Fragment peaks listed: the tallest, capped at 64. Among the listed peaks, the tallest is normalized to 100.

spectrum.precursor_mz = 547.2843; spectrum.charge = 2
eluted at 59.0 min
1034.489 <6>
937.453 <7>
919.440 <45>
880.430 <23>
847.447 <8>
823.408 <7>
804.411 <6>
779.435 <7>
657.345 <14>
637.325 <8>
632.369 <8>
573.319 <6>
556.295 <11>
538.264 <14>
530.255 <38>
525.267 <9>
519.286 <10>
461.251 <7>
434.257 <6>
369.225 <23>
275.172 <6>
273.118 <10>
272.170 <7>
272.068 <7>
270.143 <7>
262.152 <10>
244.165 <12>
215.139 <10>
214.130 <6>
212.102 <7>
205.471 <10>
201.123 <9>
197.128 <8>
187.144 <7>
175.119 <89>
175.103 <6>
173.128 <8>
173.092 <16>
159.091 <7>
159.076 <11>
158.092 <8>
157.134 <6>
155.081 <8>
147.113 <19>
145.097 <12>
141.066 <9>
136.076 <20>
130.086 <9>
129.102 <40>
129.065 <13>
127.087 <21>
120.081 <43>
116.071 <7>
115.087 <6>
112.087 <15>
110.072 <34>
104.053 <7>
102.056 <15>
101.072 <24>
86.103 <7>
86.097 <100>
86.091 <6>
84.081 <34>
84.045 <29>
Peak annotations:
mz,ion
175.119,y1
538.264,y4
637.325,y5
823.408,y6
880.430,y7
214.130,b1
556.295,b4
657.345,b5
804.411,b6
919.440,b7
158.092,y1-NH3
273.118,y2-NH3
270.143,b4-NH3^2+
112.087,Imm-R-NH3
120.081,Imm-F
159.091,Imm-W
Assignment: [Carbamidomethyl]-RGWVTFDR
Confidence in the match: 0.65
Other contenders: anything else (0.35)
Measured neutral mass: 1092.554 Da

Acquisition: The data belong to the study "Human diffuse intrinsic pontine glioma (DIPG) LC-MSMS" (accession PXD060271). Source species: Homo sapiens. The sample: material: cells; extract: anti-Flag immunoprecipitation. Enzyme used for proteolysis: trypsin. For these measurements the instrument was Q Exactive HF and fragmentation was done by HCD.